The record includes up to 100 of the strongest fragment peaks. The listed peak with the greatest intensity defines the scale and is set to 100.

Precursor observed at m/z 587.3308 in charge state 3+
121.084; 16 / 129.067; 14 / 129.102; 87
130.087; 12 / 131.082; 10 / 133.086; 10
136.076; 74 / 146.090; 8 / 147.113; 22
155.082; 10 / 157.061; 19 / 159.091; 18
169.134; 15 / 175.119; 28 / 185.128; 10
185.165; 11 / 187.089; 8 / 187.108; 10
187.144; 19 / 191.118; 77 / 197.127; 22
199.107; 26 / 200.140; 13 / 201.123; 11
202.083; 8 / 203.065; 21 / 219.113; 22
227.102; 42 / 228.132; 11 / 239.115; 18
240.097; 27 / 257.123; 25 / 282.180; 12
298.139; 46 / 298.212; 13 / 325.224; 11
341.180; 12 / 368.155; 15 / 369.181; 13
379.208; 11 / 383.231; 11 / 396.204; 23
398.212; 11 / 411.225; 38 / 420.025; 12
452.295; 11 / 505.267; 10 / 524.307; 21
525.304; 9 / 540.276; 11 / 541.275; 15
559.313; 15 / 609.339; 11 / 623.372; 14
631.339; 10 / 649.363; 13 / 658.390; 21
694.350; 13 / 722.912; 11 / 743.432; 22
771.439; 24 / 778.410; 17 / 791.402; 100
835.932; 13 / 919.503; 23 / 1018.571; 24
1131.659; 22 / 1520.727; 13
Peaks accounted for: y1 +R (175.12), y3 +FG (379.21), y6 +SDI (694.35), y7 +P (791.40), y7^2 (396.20), y8 +K (919.50), y9 +V (1018.57), y10 +I (1131.66), y12^2 +AI (658.39), y13^2 +E (722.91), y14^2 +P (771.44), b2 +AF (219.11), b10-NH3^2 (525.30), a2 (191.12), int. PEA (298.14), int. AII (298.21), int. VKP (325.22), int. PEAI (411.23), int. PEAII (524.31), int. PEAIIV (623.37)
Peptide call: AFPEAIIVKPSDIFGR (prob. 0.99)
PTMs: none
Calculated mass: 1758.9669 Da
Explained intensity: 40%
Bond coverage: 10 of 15
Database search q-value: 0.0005
Protein match: NADH dehydrogenase [ubiquinone] 1 alpha subcomplex subunit 9, mitochondrial (NDUFA9, Q16795)
Taxon: Homo sapiens
Neutral mass: 1758.971 Da
Termini: one end was not made by the enzyme

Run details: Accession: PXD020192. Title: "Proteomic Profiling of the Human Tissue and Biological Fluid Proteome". The specimen is from Homo sapiens. Sample details: material: frontal cortex; clinical group: normal. The peptides result from digestion with trypsin. MS instrument: Q Exactive HF | fragmentation: HCD.